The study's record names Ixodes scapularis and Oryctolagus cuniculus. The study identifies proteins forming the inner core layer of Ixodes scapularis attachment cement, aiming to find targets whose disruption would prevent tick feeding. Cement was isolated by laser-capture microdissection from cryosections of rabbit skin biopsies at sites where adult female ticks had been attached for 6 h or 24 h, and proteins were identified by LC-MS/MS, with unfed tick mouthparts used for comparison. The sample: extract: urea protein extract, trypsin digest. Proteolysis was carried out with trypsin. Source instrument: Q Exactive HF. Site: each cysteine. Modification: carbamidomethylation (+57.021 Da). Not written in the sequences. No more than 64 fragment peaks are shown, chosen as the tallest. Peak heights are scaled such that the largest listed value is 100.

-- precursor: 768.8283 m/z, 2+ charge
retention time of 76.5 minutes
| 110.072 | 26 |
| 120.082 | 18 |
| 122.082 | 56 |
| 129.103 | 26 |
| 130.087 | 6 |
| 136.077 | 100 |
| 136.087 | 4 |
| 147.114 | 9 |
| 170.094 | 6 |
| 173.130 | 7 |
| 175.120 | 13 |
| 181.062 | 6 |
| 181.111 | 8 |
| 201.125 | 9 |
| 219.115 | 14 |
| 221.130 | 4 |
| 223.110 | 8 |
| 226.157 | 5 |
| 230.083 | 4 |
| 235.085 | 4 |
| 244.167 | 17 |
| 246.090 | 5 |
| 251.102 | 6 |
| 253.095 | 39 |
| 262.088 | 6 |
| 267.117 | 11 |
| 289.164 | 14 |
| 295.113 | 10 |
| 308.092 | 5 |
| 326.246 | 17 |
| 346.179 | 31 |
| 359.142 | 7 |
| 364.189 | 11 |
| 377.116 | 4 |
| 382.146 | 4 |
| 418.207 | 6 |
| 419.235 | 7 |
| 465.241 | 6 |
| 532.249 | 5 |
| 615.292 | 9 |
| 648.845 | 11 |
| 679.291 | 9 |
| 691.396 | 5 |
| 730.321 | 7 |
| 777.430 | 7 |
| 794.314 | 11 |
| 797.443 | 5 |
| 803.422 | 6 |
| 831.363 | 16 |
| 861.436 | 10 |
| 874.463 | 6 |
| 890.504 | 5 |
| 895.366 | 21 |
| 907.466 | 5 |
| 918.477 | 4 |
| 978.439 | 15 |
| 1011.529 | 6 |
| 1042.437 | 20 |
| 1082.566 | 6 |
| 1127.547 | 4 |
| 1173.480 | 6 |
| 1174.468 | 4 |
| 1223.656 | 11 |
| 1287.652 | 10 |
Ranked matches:
1. LSYMFTDM[+15.9949]NEGGR, probability 90%
Modifications: oxidation on M8
Formula: C64H97N17O23S2
Calculated mass: 1535.6385 Da
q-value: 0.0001
Protein match: Putative vitellogenin-1 (A0A4D5RGV6)
Position in protein: 315-327
Organism: Ixodes scapularis
Annotated peaks: 120.082 [F immonium] | 136.077 [Y immonium] | 173.130 [a2] | 175.120 [y1] | 201.125 [b2] | 289.164 [y3] | 346.179 [b3-H2O] | 364.189 [b3] | 377.116 [internal-DM[+15.9949]N] | 382.146 [internal-SYM] | 418.207 [y4] | 532.249 [y5] | 615.292 [y6-CH4SO] | 679.291 [y6] | 730.321 [y7-CH4SO] | 794.314 [y7] | 831.363 [y8-CH4SO] | 895.366 [y8] | 978.439 [y9-CH4SO] | 1042.437 [y9] | 1173.480 [y10]